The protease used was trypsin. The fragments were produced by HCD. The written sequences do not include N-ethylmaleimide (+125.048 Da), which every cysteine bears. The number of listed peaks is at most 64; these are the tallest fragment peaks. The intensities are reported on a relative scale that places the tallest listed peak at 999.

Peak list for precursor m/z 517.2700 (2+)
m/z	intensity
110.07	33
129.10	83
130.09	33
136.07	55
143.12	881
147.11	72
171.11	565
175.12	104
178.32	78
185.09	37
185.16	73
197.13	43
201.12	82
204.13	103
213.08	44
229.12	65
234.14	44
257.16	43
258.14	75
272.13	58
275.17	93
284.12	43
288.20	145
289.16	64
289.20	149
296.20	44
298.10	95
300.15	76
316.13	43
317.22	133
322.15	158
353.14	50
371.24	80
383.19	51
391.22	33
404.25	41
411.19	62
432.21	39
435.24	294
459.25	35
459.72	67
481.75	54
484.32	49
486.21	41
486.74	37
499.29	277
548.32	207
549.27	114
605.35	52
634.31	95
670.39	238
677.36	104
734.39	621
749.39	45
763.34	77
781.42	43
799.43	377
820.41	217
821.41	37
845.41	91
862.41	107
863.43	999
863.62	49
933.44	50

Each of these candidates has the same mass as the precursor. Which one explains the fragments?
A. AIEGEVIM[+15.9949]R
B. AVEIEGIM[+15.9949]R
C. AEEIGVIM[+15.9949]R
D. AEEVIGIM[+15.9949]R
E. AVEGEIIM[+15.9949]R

Final answer: E, AVEGEIIM[+15.9949]R.

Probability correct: 0.99
Labelled peaks:
y1+: 175.12
y2+: 322.15
y3+: 435.24
y4+: 548.32
y5+: 677.36
y6+: 734.39
y7+: 863.43
y7++: 432.21
y8++: 481.75
b2+: 171.11
b3+: 300.15
b5+: 486.21
y3-CH4SO+: 371.24
y4-CH4SO+: 484.32
y6-CH4SO+: 670.39
y7-CH4SO+: 799.43
y7-H2O+: 845.41
a2+: 143.12
internal VE-CO: 201.12
internal VE: 229.12